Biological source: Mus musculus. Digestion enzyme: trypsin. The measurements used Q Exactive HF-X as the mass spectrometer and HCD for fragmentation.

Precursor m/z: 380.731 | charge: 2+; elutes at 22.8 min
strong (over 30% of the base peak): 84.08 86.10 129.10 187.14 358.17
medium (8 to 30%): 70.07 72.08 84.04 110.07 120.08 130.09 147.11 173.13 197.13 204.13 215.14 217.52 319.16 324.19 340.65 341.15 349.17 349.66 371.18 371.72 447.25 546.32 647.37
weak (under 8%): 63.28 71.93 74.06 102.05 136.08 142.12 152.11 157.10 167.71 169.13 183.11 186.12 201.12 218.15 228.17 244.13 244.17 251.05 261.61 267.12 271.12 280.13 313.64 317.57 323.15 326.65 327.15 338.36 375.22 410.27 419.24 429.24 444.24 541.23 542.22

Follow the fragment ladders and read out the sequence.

Precursor m/z 380.731 at 2+ works out to 759.447 Da neutral mass.

y-ion series, C-terminus onward, starting at 19.018 (water plus a proton):
y1 147.11: +128.09 = K
y2 204.13: +57.02 = G
y3 319.16: +115.03 = D
y4 447.25: +128.09 = K
y5 546.32: +99.07 = V
y6 647.37: +101.05 = T
MH+ - last y ion: 113.08 = L/I

The matching sequence is ITVKDGK, which has a calculated mass of 759.449 Da. The steps do not tell L from I, so the letters chosen there are not shown by the ladders.

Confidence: firm, 99%
Peak identities:
86.10 → imm L/I
129.10 → y1-H2O
84.08 → imm K-NH3
187.14 → a2
204.13 → y2
72.08 → imm V
147.11 → y1
647.37 → y6
319.16 → y3
130.09 → y1-NH3
215.14 → b2
546.32 → y5
447.25 → y4
324.19 → y6²⁺
371.72 → precursor-H2O²⁺
197.13 → b2-H2O
444.24 → int. TVKD
429.24 → y4-H2O
74.06 → imm T
186.12 → y2-H2O